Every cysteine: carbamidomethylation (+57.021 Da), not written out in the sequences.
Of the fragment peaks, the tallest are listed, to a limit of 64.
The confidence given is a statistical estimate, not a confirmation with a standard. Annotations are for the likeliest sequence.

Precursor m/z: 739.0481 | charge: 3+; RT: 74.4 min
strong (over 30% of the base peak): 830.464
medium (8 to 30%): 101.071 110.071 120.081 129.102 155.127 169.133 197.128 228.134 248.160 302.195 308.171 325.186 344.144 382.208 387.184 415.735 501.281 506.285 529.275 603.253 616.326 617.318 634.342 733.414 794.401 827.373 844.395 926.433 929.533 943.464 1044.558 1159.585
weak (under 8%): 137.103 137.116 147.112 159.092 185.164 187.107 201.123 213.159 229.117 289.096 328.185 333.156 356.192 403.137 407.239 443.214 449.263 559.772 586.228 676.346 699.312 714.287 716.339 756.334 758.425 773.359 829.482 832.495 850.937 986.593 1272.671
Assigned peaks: y1+ +K(+8.01) 155.127 | y2+ +F 302.195 | y3+ +F 449.263 | y4+ +G 506.285 | y5+ +Q 634.342 | y6+ +V 733.414 | y7+ +P 830.464 | y7++ 415.735 | y8+ +V 929.533 | y9+ +D 1044.558 | y10+ +D 1159.585 | y11+ +L 1272.671 | b2+ +LS 201.123 | b5+ +CQN 603.253 | b6+ +L 716.339 | b7+ +G 773.359 | b8+ +A 844.395 | b9+ +V 943.464 | y1-H2O+ 137.116 | y5-NH3+ 617.318 | b5-NH3+ 586.228 | b6-NH3+ 699.312 | b7-NH3+ 756.334 | b8-NH3+ 827.373 | b9-NH3+ 926.433 | a3+ 333.156 | int(VP-CO) 169.133 | int(VL-CO) 185.164 | int(VP) 197.128 | int(VL) 213.159 | int(NL) 228.134 | int(LD) 229.117 | int(CQ) 289.096 | int(PVQ) 325.186 | int(VLD) 328.185 | int(LDD) 344.144 | int(QNL) 356.192 | int(PVQG) 382.208 | int(CQN) 403.137 | int(VLDD) 443.214 | int(PVQGF) 529.275 | int(PVQGFF) 676.346 | imm Q 101.071 | imm F 120.081
Rank 1: LSCQNLGAVLDDVPVQGFFK(+8.01) (99%)
Modifications: a heavy SILAC label on K20; Calculated monoisotopic mass: 2214.1234 Da; Mass error: -0.4 ppm; Intensity explained: 78%; Bond coverage: 16 of 19; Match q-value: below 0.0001; Protein: Protein RRP5 homolog (PDCD11, Q14690); Position in protein: 359-378; Organism: Homo sapiens; Measured neutral mass: 2214.122 Da

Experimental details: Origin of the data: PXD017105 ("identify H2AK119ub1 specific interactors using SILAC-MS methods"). Sample species: Homo sapiens. Conditions of this sample: strain: HEK293T; material: nuclear extract pull-down; extract: mononucleosome pull-down, in-gel digest; bait: H2AK119ub1 mononucleosome and unmodified H2A mononucleosome mixed. Protease: trypsin. Instrument and fragmentation method: Q Exactive, HCD.